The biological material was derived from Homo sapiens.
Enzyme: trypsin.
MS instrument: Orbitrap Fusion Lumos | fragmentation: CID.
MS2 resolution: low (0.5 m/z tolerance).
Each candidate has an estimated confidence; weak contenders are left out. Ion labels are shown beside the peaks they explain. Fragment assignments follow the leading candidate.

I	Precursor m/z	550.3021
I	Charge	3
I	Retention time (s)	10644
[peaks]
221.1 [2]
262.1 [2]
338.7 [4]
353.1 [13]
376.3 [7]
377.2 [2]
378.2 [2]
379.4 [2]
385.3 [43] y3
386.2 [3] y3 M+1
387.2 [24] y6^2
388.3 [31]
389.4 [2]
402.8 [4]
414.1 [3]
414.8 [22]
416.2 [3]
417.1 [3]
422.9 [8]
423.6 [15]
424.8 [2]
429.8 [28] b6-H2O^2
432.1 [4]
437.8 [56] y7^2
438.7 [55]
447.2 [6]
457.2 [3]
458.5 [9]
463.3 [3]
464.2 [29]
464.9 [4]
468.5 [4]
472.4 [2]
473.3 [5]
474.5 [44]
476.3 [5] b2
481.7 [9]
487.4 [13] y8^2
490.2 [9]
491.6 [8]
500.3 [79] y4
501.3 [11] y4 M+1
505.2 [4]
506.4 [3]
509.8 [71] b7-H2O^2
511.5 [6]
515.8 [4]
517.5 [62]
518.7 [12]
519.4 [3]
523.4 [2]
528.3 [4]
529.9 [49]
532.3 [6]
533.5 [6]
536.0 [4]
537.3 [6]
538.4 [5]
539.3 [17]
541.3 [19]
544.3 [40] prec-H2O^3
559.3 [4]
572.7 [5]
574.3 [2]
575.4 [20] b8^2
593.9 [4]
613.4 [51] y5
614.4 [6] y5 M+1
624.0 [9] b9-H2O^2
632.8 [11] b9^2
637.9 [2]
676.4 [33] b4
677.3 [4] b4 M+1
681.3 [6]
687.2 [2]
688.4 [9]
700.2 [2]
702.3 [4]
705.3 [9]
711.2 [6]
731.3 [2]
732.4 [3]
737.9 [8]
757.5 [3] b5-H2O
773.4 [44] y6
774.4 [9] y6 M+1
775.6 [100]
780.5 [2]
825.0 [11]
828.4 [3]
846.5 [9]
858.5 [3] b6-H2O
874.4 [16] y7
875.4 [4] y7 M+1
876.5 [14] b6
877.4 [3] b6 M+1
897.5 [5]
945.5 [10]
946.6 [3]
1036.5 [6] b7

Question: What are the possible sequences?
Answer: [TMT6plex]-FVAEVTC[Carbamidomethyl]LDPLR
Certainty: 99%
Not ruled out: n/a